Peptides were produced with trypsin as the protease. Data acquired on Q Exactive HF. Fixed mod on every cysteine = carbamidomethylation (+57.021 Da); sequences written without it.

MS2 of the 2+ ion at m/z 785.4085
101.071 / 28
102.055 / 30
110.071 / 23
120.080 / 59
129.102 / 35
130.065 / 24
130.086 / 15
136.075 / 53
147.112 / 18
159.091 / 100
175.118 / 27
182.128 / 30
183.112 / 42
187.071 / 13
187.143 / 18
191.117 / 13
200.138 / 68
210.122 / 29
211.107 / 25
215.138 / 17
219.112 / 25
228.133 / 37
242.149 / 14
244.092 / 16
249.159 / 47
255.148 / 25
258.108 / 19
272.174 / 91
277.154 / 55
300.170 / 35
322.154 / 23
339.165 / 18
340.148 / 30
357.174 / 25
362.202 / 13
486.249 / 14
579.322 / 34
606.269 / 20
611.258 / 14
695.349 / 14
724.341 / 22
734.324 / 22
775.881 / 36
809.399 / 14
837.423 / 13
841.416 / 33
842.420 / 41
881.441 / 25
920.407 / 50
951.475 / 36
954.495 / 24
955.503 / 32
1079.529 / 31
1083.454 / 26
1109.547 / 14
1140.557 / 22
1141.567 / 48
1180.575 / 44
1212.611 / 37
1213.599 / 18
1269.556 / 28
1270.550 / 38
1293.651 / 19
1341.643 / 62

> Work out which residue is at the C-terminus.
R, that is, arginine.

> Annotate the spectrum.
y1 +R = 175.118, y4 +CFE = 611.258, y5 +L = 724.341, y6 +L = 837.423, y7 +N = 951.475, y8 +Q = 1079.529, y9 +T = 1180.575, y10 +L = 1293.651, b2 +LY = 277.154, a2 = 249.159, imm(Q) = 101.071, imm(E) = 102.055, imm(F) = 120.080, imm(Y) = 136.075

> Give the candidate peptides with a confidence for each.
LYLTQNLLCFER [0.99]

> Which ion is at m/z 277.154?
The signal at m/z 277.154 is annotated b2: the first 2 residues (LY), charge 1+.

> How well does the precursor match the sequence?
We calculate m/z 785.4083, so the error is +0.2 ppm.